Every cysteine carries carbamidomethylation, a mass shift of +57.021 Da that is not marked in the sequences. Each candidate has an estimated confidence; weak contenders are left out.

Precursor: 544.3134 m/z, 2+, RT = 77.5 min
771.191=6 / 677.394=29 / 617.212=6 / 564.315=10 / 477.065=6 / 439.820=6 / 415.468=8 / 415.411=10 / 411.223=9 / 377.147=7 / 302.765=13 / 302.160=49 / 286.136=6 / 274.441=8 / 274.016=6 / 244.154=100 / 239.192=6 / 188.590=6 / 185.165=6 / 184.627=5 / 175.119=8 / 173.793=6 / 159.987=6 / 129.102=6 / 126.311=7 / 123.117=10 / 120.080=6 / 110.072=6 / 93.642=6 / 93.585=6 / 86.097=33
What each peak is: y1 at 175.12, y4 at 564.32, y5 at 677.39, b4 at 411.22, imm L/I at 86.10, imm F at 120.08
ID: [Gln->pyro-Glu]-QSIVLFLER (0.90)
Modified residues: cyclisation to pyroglutamate on the N-terminus
Chemical formula: C51H82N12O14
Mass error: +4.5 ppm
Intensity explained: 24%
Source protein: Ryanodine receptor (RyR, Q24498)
Protein's organism: Drosophila melanogaster
Order taken from the database: Q1-V4, F6-E8

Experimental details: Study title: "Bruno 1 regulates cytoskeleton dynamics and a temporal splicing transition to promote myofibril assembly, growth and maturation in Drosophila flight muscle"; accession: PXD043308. Taxonomy: Drosophila melanogaster. The study examines how the CELF family RNA-binding protein Bruno 1 (Bru1) controls myofibril assembly, growth and maturation and a developmental splicing transition in Drosophila indirect flight muscle. Whole-proteome label-free mass spectrometry compared control (w1118) and bru1 mutant (bru1M2) flight muscle at 72 h after puparium formation and in 1-day adults, with 4 biological replicates per genotype, alongside mRNA-Seq. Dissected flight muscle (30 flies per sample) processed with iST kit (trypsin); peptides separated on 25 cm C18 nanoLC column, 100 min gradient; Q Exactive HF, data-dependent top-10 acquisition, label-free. Sample conditions: material: flight muscle. The enzyme used for digestion was trypsin. Spectra were recorded on Q Exactive HF using HCD fragmentation.